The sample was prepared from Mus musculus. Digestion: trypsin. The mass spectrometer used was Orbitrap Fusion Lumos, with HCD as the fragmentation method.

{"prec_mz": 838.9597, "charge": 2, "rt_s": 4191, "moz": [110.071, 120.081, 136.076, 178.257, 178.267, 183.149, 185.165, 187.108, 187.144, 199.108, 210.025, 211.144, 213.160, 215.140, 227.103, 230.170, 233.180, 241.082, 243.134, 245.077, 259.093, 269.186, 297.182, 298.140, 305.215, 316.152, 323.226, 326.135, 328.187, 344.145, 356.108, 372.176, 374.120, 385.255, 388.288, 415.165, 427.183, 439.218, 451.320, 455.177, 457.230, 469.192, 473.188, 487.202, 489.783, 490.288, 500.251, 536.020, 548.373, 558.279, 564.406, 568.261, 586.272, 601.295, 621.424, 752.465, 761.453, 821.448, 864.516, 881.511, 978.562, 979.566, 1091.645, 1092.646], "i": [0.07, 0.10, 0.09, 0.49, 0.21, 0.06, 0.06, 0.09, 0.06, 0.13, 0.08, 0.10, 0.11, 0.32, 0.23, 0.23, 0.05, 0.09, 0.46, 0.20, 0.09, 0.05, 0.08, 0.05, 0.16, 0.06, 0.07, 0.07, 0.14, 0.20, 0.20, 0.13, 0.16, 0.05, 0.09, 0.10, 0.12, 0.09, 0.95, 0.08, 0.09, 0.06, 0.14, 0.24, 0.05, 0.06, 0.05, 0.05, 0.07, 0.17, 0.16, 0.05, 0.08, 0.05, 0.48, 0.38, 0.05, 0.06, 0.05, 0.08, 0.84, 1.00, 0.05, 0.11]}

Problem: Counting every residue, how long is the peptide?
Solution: The peptide has 12 residues.

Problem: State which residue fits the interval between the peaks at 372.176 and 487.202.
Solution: The observed gap, 115.026, agrees with the residue mass of aspartate (D), 115.027.

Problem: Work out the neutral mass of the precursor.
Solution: Using (m/z − 1.00728) × 2, the mass is 1675.905 Da.

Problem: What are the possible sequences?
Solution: LEEDVLPEMGIK(+304.21) (99%)

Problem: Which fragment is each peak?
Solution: 183.149 (internal LP-28); 185.165 (internal VL-28); 199.108 (internal PE-28); 211.144 (internal LP); 213.160 (internal VL); 215.140 (a2); 227.103 (internal PE); 241.082 (internal EE-18); 243.134 (b2); 245.077 (internal ED); 259.093 (internal EE); 305.215 (intact tag); 326.135 (internal EDV-18); 328.187 (internal DVL); 344.145 (internal EDV); 356.108 (internal EED-18); 372.176 (b3); 374.120 (internal EED); 415.165 (internal PEMG); 451.320 (y1); 457.230 (internal EDVL); 469.192 (b4-18); 473.188 (internal EEDV); 487.202 (b4); 489.783 (y6(2+)); 490.288 (y6(2+) 13C); 558.279 (a5); 564.406 (y2); 568.261 (b5-18); 586.272 (b5); 621.424 (y3); 752.465 (y4); 881.511 (y5); 978.562 (y6); 979.566 (y6 13C); 1091.645 (y7)

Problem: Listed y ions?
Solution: y1, y2, y3, y4, y5, y6 and y7.

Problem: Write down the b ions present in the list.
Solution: b2, b3, b4 and b5.

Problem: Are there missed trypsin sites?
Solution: Missed cleavages: none.

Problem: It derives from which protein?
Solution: Serine protease inhibitor A3K (Serpina3k, P07759), residues 323 to 334.